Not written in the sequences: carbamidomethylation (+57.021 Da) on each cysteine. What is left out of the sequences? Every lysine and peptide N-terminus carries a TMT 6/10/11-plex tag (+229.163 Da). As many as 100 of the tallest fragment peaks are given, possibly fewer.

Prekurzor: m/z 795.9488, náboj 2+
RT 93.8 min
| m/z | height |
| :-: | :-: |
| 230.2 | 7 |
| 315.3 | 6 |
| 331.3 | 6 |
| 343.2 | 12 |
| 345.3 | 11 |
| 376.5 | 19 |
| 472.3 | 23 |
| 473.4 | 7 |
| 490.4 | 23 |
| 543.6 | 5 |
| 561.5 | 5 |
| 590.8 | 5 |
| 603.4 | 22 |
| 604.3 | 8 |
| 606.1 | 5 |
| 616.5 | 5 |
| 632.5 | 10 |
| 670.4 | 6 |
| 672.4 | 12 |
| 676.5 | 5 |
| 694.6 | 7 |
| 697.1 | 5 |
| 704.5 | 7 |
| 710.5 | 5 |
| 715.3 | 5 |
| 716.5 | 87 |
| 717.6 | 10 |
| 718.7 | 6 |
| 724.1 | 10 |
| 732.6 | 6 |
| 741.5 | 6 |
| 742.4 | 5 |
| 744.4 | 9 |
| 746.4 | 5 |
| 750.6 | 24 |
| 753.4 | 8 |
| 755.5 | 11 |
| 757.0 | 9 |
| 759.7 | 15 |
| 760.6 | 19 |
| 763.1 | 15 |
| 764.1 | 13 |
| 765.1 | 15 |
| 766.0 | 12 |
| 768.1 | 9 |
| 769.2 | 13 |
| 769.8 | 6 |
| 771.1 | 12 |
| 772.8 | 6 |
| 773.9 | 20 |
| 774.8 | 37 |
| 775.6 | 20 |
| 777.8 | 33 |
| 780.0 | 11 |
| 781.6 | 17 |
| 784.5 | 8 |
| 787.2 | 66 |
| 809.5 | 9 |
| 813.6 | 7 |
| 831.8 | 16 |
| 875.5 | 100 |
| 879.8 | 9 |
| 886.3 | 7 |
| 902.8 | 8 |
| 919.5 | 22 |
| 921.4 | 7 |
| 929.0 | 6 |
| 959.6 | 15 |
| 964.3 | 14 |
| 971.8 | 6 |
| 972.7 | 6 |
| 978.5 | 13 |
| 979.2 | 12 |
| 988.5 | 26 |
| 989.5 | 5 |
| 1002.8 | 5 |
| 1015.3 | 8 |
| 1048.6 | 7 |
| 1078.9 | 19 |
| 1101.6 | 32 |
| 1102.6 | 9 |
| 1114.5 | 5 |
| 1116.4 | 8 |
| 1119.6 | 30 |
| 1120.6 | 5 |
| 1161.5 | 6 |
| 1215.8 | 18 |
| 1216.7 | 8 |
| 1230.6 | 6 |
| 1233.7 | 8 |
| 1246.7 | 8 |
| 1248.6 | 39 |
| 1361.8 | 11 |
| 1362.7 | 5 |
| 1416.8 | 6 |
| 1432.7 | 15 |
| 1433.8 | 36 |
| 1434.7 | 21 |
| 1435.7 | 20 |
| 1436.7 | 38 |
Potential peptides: {"LECQDIINK": "confident"}
Modifications: only the fixed ones | Precursor mass error: -1.4 ppm | Bond coverage: 7 of 8 | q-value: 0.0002 | Protein match: Shugoshin 2 (SGO2, Q562F6) | Residues: 952-960 | Species: Homo sapiens | Observed mass: 1589.883 Da | Order not shown by the fragments: Q4-D5
Identified fragments:
b5	875.5
y4	716.5
precursor-H2O^2+	787.2
y8	1248.6
b7	1101.6
y7	1119.6
b6	988.5
y2	490.4
b2	472.3
y3	603.4
b8	1215.8
y6	959.6
b1	343.2
y4 isotope	717.6
b3	632.5
b8 isotope	1216.7
y5-H2O	813.6
y8-H2O	1230.6
a1	315.3
y7 isotope	1120.6
b6 isotope	989.5

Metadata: Origin (species): Homo sapiens. The proteins had been digested by trypsin. For these measurements the instrument was Orbitrap Fusion Lumos and fragmentation was done by CID. Fragment masses are of low resolution, good to about 0.5 m/z.